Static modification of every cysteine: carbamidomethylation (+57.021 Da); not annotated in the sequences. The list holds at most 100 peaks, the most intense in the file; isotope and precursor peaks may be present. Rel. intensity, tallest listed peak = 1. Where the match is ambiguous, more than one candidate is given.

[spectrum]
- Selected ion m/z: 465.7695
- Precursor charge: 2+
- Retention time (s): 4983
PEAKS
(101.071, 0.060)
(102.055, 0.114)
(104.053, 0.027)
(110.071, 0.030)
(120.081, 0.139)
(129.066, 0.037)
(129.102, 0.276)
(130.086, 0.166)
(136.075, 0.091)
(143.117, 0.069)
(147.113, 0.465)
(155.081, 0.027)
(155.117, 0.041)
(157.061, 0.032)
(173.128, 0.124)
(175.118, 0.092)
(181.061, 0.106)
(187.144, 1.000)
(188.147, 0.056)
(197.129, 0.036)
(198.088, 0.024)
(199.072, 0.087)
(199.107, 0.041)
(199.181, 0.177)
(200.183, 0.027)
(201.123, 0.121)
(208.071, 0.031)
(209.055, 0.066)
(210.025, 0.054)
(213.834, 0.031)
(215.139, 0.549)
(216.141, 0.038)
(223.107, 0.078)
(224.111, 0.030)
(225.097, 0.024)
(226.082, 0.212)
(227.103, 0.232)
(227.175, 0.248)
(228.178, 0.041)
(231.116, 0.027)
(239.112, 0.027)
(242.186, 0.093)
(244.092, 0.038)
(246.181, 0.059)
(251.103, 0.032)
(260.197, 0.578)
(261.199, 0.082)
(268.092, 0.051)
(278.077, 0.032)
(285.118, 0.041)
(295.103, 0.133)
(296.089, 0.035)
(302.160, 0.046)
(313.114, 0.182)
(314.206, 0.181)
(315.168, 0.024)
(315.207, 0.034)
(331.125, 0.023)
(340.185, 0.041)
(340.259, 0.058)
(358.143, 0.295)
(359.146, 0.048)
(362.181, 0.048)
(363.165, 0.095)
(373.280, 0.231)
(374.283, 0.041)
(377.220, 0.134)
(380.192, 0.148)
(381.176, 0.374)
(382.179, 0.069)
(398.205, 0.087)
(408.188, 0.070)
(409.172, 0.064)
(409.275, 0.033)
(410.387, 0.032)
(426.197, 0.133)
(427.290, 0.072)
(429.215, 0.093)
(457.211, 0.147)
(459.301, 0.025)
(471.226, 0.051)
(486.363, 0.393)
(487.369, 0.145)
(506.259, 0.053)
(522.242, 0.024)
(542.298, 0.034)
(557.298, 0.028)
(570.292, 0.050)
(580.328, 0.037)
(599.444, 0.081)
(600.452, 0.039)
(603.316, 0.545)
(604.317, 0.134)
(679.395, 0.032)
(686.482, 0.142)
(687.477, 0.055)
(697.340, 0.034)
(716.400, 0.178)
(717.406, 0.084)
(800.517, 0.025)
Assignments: 147.113 = y1 +K | 246.181 = y2 +V | 377.220 = y3 +M | 506.259 = y4 +E | 603.316 = y5 +P | 302.160 = y5++ | 716.400 = y6 +I | 215.139 = b2 +TL | 129.102 = y1-H2O | 130.086 = y1-NH3 | 197.129 = b2-H2O | 187.144 = a2 | 340.185 = int(IPE) | 358.143 = int(PEM) | 457.211 = int(PEMV) | 471.226 = int(IPEM) | 102.055 = imm E | 104.053 = imm M | 188.147 = a2 M+1 | 216.141 = b2 M+1 | 359.146 = int(PEM) M+1 | 604.317 = y5 M+1 | 717.406 = y6 M+1
Leading candidate: TLIPEMVK
Conf.: 0.99
Competing matches: none in contention
Mods: none
Calculated mass: 929.5256 Da
Mass error: -1.2 ppm
Intensity explained: 40%
Backbone bonds with an ion: 6 of 7
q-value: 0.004
Source protein: methylmalonyl-CoA mutase (DPMN_058799, A0A9D4C2V9)
Residues: 688-695
Precursor neutral mass: 929.524 Da
Order not shown by the fragments: T1-L2

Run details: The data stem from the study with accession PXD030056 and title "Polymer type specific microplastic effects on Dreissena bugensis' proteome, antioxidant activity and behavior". Species of origin: Dreissena rostriformis bugensis. Experimental condition: material: digestive gland. Proteins were subjected to digestion with trypsin. The peptides were measured on Q Exactive HF-X.